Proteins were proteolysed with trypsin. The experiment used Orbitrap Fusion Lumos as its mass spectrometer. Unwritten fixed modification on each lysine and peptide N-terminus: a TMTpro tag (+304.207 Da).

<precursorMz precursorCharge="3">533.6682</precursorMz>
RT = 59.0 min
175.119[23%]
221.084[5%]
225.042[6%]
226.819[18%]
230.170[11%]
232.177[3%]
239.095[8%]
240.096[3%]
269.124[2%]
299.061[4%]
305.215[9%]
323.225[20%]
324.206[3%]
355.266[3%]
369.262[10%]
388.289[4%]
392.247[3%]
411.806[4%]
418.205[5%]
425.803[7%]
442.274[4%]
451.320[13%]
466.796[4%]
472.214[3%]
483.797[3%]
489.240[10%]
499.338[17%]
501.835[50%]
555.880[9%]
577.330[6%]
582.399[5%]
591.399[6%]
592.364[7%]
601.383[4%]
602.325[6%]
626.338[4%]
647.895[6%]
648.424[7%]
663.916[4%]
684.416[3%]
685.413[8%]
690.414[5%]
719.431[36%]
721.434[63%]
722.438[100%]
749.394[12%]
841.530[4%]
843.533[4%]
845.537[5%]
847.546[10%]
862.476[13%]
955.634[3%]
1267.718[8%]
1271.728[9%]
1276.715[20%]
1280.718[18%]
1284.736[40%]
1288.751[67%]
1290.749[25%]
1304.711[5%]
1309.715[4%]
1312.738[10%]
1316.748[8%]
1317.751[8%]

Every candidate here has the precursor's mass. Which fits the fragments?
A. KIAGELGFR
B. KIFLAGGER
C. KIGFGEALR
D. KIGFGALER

KIFLAGGER, option B. Matches among the b and y ions: 5 for A, 12 for B, 5 for C and 6 for D.

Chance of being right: 0.99
Interpreted peaks:
| m/z | ion |
|---|---|
| 175.12 | y1 |
| 499.34 | b3^2 |
| 862.48 | y8 |
| 749.39 | y7 |
| 369.26 | b1^2 |
| 489.24 | y5 |
| 305.22 | cleaved tag |
| 555.88 | b4^2 |
| 425.80 | b2^2 |
| 648.42 | b7^2 |
| 591.40 | b5^2 |
| 602.33 | y6 |
| 418.21 | y4 |
| 582.40 | b5-H2O^2 |
| 472.21 | y5-NH3 |